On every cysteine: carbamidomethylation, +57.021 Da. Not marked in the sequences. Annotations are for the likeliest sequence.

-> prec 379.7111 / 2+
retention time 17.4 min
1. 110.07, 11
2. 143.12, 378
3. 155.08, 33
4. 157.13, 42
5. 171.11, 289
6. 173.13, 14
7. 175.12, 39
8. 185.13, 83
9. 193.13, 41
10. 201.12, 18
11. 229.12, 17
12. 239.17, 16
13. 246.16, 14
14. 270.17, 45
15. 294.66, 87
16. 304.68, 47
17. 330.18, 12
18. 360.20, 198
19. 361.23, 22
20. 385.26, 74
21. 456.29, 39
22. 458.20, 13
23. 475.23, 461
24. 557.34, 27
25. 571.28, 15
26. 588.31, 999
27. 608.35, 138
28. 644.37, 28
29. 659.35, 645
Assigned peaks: 175.12 = y1, 246.16 = y2, 360.20 = y3, 475.23 = y4, 588.31 = y5, 294.66 = y5²⁺, 659.35 = y6, 330.18 = y6²⁺, 171.11 = b2, 458.20 = y4-NH3, 571.28 = y5-NH3, 143.12 = a2, 157.13 = internal AI-CO, 185.13 = internal AI, 201.12 = internal ID-CO, 229.12 = internal ID
Possible sequences:
- VAIDNAR	0.99
Monoisotopic mass: 757.4083 Da; Explained intensity: 86%; Backbone bonds with an ion: 6 of 6; Neutral mass: 757.408 Da; Residues whose order the peaks leave open: none

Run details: The sample: run type: standard. Tandem mass spectra were obtained by HCD. Origin: chemical peptide synthesis.